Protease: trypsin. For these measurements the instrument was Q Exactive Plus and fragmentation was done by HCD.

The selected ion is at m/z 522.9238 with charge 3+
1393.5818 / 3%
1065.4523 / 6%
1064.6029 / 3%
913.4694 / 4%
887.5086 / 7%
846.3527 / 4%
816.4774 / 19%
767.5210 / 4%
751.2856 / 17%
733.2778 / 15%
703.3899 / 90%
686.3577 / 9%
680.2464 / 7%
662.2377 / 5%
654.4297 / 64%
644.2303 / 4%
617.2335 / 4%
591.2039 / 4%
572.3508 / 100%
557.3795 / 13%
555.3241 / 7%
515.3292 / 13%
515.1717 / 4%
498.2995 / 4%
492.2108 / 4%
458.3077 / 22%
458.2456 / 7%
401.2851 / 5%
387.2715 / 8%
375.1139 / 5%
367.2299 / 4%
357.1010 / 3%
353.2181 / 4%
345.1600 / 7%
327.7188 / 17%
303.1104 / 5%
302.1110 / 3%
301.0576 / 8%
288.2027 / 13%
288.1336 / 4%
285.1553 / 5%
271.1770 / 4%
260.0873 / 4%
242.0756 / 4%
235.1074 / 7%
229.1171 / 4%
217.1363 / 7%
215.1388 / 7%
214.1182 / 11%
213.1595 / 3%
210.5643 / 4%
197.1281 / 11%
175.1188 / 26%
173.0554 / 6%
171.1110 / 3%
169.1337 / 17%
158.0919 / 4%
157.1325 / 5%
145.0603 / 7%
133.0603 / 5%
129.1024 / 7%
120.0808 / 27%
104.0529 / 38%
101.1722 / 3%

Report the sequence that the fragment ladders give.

Precursor at m/z 522.9238 and 3+, hence neutral mass 1565.750 Da.

y ladder, read from the C-terminal end, beginning with water plus a proton (19.018):
y1 175.1188: +156.1010 = R
y2 288.2027: +113.0839 = L/I
y3 401.2851: +113.0824 = L/I
y4 515.3292: +114.0441 = N
y5 572.3508: +57.0216 = G
y6 703.3899: +131.0391 = M
y7 816.4774: +113.0875 = L/I
y8 887.5086: +71.0312 = A
Delta mass, final y ion to intact peptide (MH+): 679.25 = residues not identified by this step

The b-ion series, read from the N-terminus, with a start of 1.007 (one proton):
b2 173.0554: +172.0481 = a gap that could be D + G
b3 260.0873: +87.0319 = S
b4 375.1139: +115.0266 = D
b? 680.2464: +305.1325 = residues not identified by this step
b? 751.2856: +71.0392 = A

These steps get as far as <172.0481>SD<305.1325>ALMGNLLR, leaving the gaps open. I and L are not distinguished.

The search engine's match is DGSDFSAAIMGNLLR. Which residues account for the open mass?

The gap of 172.0481 is DG, calculated 172.048.
The gap of 305.1325 is FSA, calculated 305.138.
Whole peptide: calculated 1565.751 Da, measured 1565.750.

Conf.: very high, 99%
Interpreted peaks: 175.12 -> y1 +R, 288.20 -> y2 +L, 401.29 -> y3 +L, 515.33 -> y4 +N, 572.35 -> y5 +G, 703.39 -> y6 +M, 816.48 -> y7 +I, 887.51 -> y8 +A, 173.06 -> b2 +DG, 260.09 -> b3 +S, 375.11 -> b4 +D, 680.25 -> b7 +FSA, 751.29 -> b8 +A, 158.09 -> y1-NH3, 271.18 -> y2-NH3, 498.30 -> y4-NH3, 555.32 -> y5-NH3, 686.36 -> y6-NH3, 242.08 -> b3-H2O, 357.10 -> b4-H2O, 591.20 -> b6-H2O, 662.24 -> b7-H2O, 733.28 -> b8-H2O, 145.06 -> a2, 235.11 -> internal FS, 285.16 -> internal GNL, 303.11 -> internal MGN, 104.05 -> immonium M, 120.08 -> immonium F